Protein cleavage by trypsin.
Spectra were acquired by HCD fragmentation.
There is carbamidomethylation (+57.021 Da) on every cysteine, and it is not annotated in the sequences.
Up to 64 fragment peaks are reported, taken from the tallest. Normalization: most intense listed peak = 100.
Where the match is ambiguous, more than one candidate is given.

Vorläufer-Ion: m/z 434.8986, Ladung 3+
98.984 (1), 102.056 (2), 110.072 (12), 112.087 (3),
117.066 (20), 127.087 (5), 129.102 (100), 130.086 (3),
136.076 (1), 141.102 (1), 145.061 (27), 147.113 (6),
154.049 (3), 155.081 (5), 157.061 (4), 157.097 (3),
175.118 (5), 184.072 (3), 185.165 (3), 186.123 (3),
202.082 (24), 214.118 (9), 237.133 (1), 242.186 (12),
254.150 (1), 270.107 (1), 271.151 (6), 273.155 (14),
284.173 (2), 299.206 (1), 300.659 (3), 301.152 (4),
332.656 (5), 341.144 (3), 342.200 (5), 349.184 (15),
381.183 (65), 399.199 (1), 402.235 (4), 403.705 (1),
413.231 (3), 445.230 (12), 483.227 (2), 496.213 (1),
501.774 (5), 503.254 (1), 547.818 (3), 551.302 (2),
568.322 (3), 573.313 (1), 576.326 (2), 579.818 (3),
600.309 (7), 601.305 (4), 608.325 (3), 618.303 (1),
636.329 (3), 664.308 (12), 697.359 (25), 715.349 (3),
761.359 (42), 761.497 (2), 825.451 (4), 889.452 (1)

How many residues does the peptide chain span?
It contains 13 residues.

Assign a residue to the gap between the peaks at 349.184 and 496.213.
The distance between the peaks is 147.029, which fits the residue mass of methionine (M) with oxidation, 147.035.

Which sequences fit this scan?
{"SGGVIKPPAM[Oxidation]SSR": "99%"}

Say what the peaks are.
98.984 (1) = unassigned, 102.056 (2) = unassigned, 110.072 (12) = unassigned, 112.087 (3) = immonium R-NH3,
117.066 (20) = a2+, 127.087 (5) = unassigned, 129.102 (100) = int(GV-CO), 130.086 (3) = unassigned,
136.076 (1) = unassigned, 141.102 (1) = unassigned, 145.061 (27) = b2+, 147.113 (6) = unassigned,
154.049 (3) = unassigned, 155.081 (5) = unassigned, 157.061 (4) = unassigned, 157.097 (3) = int(GV),
175.118 (5) = y1+, 184.072 (3) = b3-H2O+, 185.165 (3) = unassigned, 186.123 (3) = unassigned,
202.082 (24) = b3+, 214.118 (9) = int(GGV), 237.133 (1) = unassigned, 242.186 (12) = int(IK),
254.150 (1) = unassigned, 270.107 (1) = unassigned, 271.151 (6) = unassigned, 273.155 (14) = a4+,
284.173 (2) = unassigned, 299.206 (1) = unassigned, 300.659 (3) = y6-CH4SO++, 301.152 (4) = b4+,
332.656 (5) = y6++, 341.144 (3) = unassigned, 342.200 (5) = unassigned, 349.184 (15) = y3+,
381.183 (65) = y7++, 399.199 (1) = unassigned, 402.235 (4) = unassigned, 403.705 (1) = unassigned,
413.231 (3) = y8-CH4SO++, 445.230 (12) = y8++, 483.227 (2) = unassigned, 496.213 (1) = y4+,
501.774 (5) = y9++, 503.254 (1) = y5-CH4SO+, 547.818 (3) = y11-CH4SO++, 551.302 (2) = y10++,
568.322 (3) = unassigned, 573.313 (1) = unassigned, 576.326 (2) = y12-CH4SO++, 579.818 (3) = y11++,
600.309 (7) = y6-CH4SO+, 601.305 (4) = unassigned, 608.325 (3) = y12++, 618.303 (1) = unassigned,
636.329 (3) = unassigned, 664.308 (12) = y6+, 697.359 (25) = y7-CH4SO+, 715.349 (3) = unassigned,
761.359 (42) = y7+, 761.497 (2) = unassigned, 825.451 (4) = y8-CH4SO+, 889.452 (1) = y8+

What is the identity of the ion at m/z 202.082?
m/z 202.082 is labelled b3+, which refers to the first 3 residues (SGG), charge 1+.